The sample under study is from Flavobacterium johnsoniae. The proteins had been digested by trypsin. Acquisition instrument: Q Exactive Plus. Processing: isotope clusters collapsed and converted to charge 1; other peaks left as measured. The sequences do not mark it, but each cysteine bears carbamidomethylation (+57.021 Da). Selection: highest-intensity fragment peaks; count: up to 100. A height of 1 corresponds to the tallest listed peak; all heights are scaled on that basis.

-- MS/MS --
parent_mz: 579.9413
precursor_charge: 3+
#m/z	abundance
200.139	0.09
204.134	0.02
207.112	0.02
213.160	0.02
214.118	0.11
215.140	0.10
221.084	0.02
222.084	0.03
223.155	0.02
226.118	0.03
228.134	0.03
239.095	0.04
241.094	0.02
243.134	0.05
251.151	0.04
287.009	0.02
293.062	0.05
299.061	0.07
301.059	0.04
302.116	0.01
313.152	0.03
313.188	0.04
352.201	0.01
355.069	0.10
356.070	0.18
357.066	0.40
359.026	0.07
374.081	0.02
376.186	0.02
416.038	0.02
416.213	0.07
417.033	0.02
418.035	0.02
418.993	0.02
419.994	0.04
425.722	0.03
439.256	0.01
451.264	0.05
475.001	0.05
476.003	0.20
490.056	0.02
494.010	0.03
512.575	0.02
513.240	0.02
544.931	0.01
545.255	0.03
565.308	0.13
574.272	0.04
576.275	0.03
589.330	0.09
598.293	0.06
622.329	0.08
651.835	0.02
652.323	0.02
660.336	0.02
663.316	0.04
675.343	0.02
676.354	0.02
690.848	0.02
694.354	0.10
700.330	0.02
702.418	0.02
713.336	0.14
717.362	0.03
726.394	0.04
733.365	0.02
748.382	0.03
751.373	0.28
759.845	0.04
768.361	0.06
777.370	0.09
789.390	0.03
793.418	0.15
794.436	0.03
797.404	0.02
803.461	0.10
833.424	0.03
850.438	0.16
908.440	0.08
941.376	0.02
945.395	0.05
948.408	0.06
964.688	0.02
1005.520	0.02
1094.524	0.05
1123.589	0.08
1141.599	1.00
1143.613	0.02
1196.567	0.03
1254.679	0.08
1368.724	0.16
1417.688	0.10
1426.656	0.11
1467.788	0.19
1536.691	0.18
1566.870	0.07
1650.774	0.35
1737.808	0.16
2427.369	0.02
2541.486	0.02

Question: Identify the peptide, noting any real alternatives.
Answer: SPQTETWDVEFRDK
Assignment confidence: high
Runners-up: n/a

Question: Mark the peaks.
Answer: 565.308 (y4), 694.354 (y5), 793.418 (y6), 908.440 (y7), 1094.524 (y8), 598.293 (y9++), 713.336 (y11++), 777.370 (y12++), 1650.774 (y13), 313.152 (b3), 945.395 (b8), 1536.691 (y12-NH3), 768.361 (y12-H2O++), 574.272 (parent-NH3+++), 1737.808 (parent), 376.186 (int. VEF)